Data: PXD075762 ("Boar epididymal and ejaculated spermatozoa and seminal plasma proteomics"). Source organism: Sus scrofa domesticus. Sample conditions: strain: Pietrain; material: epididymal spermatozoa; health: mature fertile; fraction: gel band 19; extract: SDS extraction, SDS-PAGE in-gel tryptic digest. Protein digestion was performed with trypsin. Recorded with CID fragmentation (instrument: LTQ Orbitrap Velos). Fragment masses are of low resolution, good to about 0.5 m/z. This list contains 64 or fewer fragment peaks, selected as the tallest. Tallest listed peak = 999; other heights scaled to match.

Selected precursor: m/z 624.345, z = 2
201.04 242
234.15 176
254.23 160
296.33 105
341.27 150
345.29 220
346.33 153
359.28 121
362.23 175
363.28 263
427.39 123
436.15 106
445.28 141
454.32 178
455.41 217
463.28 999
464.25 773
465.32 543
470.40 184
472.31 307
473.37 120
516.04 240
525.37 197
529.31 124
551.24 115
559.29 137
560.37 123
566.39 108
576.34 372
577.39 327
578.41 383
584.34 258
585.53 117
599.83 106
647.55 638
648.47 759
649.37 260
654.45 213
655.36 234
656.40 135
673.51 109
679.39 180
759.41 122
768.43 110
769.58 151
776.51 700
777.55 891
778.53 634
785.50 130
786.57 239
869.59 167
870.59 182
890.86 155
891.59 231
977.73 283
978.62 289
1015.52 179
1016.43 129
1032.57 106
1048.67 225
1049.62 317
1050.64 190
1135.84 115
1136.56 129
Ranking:
1. ISASLEALTQSK (0.99)
Modified residues: none
Molecular formula: C53H94N14O20
Explained intensity: 30%
Backbone bonds with an ion: 8 of 11
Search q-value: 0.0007
From protein: WAP domain-containing protein (WFDC10AL, A0A8D0J2P9)
Location: 27-38
Interpreted peaks:
ion	m/z
y2	234.15
y3	362.23
y4	463.28
y5	576.34
y6	647.55
y7	776.51
b2	201.04
b4	359.28
b5	472.31
b8	785.50
y7-NH3	759.41
b3-H2O	254.23
b4-H2O	341.27
b5-H2O	454.32
b7-H2O	654.45
y4-H2O or y8++	445.28
b5 iso1	473.37